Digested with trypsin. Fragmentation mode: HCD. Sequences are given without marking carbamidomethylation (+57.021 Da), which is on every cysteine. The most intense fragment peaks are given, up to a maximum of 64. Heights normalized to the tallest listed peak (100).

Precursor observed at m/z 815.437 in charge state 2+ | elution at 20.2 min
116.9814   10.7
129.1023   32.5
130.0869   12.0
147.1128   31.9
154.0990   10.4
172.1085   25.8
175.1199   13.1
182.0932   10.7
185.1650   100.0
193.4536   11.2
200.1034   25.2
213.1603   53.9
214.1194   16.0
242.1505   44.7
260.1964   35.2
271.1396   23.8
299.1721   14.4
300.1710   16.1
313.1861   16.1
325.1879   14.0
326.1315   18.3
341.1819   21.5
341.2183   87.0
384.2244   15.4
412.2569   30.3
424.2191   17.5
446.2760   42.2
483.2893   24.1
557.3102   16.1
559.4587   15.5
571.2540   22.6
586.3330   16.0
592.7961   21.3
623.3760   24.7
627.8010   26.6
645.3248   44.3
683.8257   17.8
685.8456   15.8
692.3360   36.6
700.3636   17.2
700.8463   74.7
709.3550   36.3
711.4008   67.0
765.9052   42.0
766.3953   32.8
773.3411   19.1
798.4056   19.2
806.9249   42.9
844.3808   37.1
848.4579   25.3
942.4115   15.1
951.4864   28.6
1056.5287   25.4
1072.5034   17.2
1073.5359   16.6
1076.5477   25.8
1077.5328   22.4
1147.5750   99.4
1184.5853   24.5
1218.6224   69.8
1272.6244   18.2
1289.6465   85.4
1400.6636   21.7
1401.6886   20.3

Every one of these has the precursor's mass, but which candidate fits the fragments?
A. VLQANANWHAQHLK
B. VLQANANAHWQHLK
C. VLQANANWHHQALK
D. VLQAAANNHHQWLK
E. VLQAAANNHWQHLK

D = VLQAAANNHHQWLK.

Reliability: 0.99
Fragment annotation:
ion	m/z
y1-H2O	129.1023
y1-NH3	130.0869
y1	147.1128
internal-QA-CO	172.1085
a2	185.1650
internal-QA	200.1034
b2	213.1603
internal-AAA	214.1194
internal-LQ	242.1505
y2	260.1964
internal-QAA	271.1396
internal-WL	300.1710
internal-LQA	313.1861
b3	341.2183
internal-LQAA	384.2244
b4	412.2569
y3	446.2760
b5	483.2893
y4-NH3	557.3102
b11++	592.7961
y11++	645.3248
b12++	685.8456
y12-NH3++	700.8463
y12++	709.3550
y5	711.4008
y13++	765.9052
precursor-NH3++	806.9249
y6	848.4579
b10	1056.5287
y8	1076.5477
y9	1147.5750
b11	1184.5853
y10	1218.6224
y11-NH3	1272.6244
y11	1289.6465
y12-NH3	1400.6636